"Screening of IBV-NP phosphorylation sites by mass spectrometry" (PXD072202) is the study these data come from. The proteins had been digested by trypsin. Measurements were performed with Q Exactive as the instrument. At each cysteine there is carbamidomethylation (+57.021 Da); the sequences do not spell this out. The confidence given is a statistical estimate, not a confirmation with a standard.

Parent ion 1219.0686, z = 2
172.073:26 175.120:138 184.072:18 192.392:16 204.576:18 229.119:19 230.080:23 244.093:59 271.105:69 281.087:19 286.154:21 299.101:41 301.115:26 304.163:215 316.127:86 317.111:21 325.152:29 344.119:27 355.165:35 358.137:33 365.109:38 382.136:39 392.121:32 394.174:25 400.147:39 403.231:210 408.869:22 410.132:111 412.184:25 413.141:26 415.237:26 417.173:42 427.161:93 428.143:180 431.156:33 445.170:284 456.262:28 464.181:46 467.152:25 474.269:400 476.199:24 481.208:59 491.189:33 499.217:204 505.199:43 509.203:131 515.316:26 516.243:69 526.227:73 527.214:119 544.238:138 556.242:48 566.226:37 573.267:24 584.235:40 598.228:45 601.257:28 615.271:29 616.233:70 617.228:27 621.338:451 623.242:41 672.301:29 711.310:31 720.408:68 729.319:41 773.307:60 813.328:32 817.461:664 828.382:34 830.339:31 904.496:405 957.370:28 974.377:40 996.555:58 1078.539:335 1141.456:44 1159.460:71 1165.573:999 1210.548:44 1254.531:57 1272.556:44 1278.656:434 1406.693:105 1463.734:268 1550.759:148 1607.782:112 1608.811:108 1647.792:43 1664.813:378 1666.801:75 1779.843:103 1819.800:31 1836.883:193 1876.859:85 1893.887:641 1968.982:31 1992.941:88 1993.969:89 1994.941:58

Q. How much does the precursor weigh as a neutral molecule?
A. Evaluating 2 × (m/z − 1.00728) gives 2436.123 Da.

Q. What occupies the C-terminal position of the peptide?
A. R = arginine.

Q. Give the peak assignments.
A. 175.120: y1; 184.072: b3-18; 230.080: GGD internal; 286.154: y2-18; 299.101: b4-17; 301.115: GNE internal; 304.163: y2; 316.127: b4; 317.111: DGGS internal; 358.137: GGNE internal; 403.231: y3; 415.237: PVFA internal; 417.173: a5; 427.161: b5-18; 428.143: b5-17; 445.170: b5; 456.262: y4-18; 474.269: y4; 615.271: b7; 621.338: y5; 672.301: b8; 720.408: y6; 817.461: y7; 904.496: y8; 1210.548: prec-17^2; 1992.941: y20

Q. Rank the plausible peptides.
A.
1. SGGNEIGGDGGSGQISCSPVFAVER	95%

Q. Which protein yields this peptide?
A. Nucleoprotein (NP, A0A346MLC8, Influenza B), residues 448 to 472.

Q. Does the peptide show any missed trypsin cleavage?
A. Zero missed sites.

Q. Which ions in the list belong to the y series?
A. y1, y2, y3, y4, y5, y6, y7, y8 and y20.

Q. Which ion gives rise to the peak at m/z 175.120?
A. Peak m/z 175.120 -> y1: the last residue (R), charge 1+.